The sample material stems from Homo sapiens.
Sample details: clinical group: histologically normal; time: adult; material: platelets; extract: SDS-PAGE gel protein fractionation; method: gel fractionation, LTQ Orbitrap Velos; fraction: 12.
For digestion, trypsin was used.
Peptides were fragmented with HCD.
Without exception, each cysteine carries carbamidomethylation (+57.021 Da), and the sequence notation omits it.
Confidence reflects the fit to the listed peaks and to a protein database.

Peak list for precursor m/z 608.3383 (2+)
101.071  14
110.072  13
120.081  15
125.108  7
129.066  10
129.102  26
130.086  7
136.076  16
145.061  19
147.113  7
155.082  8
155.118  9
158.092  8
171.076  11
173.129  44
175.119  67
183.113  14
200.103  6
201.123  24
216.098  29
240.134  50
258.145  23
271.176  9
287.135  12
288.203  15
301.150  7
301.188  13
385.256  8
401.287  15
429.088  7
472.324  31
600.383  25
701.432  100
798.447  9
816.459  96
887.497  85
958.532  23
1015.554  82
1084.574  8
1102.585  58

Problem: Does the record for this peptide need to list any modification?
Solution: No, nothing to report.

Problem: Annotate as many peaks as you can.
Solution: 101.071 -> imm. Q, 129.066 -> internal GA, 145.061 -> internal SG, 158.092 -> y1-NH3, 173.129 -> a2, 175.119 -> y1, 183.113 -> b2-H2O, 200.103 -> internal QA, 201.123 -> b2, 216.098 -> internal SGA, 240.134 -> b3-H2O, 258.145 -> b3, 271.176 -> y2-NH3, 287.135 -> internal SGAA, 288.203 -> y2, 301.150 -> internal TQA, 401.287 -> y3, 472.324 -> y4, 600.383 -> y5, 701.432 -> y6, 798.447 -> y7-H2O, 816.459 -> y7, 887.497 -> y8, 958.532 -> y9, 1015.554 -> y10, 1084.574 -> y11-H2O, 1102.585 -> y11

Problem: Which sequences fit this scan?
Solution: {"LSGAADTQALLR": 0.99}

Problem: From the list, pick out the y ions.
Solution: y1, y2, y3, y4, y5, y6, y7, y8, y9, y10 and y11.

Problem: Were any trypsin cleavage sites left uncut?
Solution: Missed cleavages: none.

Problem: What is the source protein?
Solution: T-cell surface glycoprotein CD3 delta chain (CD3D, P04234), residues 133 to 144.